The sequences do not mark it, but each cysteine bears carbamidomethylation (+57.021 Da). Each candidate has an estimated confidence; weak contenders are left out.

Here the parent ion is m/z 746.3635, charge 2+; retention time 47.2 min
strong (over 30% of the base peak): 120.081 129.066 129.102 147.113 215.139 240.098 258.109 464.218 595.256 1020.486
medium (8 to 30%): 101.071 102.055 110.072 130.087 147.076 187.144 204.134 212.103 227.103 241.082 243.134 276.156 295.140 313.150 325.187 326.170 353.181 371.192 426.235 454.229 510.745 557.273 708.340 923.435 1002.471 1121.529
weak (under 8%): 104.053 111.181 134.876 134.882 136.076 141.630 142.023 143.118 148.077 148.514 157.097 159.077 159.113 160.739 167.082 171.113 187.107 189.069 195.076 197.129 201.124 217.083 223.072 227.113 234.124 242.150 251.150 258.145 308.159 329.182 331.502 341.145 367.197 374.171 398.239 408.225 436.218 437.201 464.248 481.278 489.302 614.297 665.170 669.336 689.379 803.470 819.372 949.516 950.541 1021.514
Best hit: EQLTPSQLMGMEK
How sure: very strong, 99%
PTMs: none
Calculated mass: 1490.7109 Da
Share of listed intensity explained: 65%
Bond coverage: 9 of 12
Source protein: Transcription factor A, mitochondrial (Tfam, P40630)
Taxon: Mus musculus
Measured neutral mass: 1490.712 Da
Fragment annotation: 147.113: y1, 276.156: y2, 464.218: y4, 595.256: y5, 708.340: y6, 923.435: y8, 1020.486: y9, 510.745: y9++, 1121.529: y10, 258.109: b2, 371.192: b3, 129.102: y1-H2O, 130.087: y1-NH3, 258.145: y2-H2O, 819.372: y7-NH3, 1002.471: y9-H2O, 240.098: b2-H2O, 241.082: b2-NH3, 353.181: b3-H2O, 454.229: b4-H2O, 102.055: a1, 187.144: internal LT-CO, 189.069: internal MG, 197.129: internal LT-H2O, 215.139: internal LT, 242.150: internal QL, 295.140: internal PSQ-H2O, 313.150: internal PSQ, 329.182: internal SQL, 426.235: internal PSQL, 557.273: internal PSQLM, 614.297: internal PSQLMG, 101.071: imm. Q, 104.053: imm. M

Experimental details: The sample was obtained from Mus musculus. Experimental condition: treatment: germ-free. Digestion enzyme: trypsin. The technique used to fragment the peptides was HCD.